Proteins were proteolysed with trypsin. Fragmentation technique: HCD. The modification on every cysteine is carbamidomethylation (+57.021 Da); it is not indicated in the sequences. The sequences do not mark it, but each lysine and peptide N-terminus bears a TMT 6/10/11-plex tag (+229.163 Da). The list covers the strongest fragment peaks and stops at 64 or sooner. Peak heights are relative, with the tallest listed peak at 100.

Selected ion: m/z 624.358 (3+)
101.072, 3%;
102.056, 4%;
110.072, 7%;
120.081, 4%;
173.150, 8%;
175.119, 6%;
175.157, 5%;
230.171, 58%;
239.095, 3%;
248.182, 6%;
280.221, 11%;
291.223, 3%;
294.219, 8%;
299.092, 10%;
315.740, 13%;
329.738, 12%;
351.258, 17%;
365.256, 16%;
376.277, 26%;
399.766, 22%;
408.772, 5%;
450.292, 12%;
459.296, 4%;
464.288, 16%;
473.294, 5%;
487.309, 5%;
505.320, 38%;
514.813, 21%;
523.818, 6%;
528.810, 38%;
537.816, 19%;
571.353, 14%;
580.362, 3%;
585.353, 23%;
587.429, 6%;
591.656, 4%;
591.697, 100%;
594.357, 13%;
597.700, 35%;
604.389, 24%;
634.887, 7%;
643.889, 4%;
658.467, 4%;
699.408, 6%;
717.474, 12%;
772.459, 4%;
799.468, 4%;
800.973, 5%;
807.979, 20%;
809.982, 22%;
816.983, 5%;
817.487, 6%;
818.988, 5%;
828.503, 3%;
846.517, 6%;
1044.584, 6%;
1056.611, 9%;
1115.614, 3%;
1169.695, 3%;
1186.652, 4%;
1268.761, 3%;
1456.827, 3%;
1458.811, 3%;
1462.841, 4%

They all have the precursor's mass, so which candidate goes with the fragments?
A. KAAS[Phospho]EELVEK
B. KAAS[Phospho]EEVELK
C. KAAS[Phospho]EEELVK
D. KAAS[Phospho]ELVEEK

A, KAAS[Phospho]EELVEK. Number of matched b and y ions: 10 for A, 8 for B, 8 for C and 8 for D.

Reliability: 99%
Labelled peaks: y1 = 376.277 | y2 = 505.320 | y3 = 604.389 | y4 = 717.474 | y5 = 846.517 | b1 = 587.429 | b1^2 = 294.219 | b2 = 658.467 | b2^2 = 329.738 | b3^2 = 365.256 | y2-H2O = 487.309 | y5-H2O = 828.503 | y7-H3PO4 = 1044.584 | y8-H3PO4 = 1115.614 | y9-H3PO4 = 1186.652 | b4-H3PO4^2 = 399.766 | b5-H3PO4^2 = 464.288 | b6-H3PO4 = 1056.611 | b6-H3PO4^2 = 528.810 | b7-H3PO4 = 1169.695 | b7-H3PO4^2 = 585.353 | b8-H3PO4 = 1268.761 | b8-H3PO4^2 = 634.887 | b9-H3PO4^2 = 699.408 | precursor-H3PO4^3 = 591.697 | Imm-E = 102.056 | intact tag = 230.171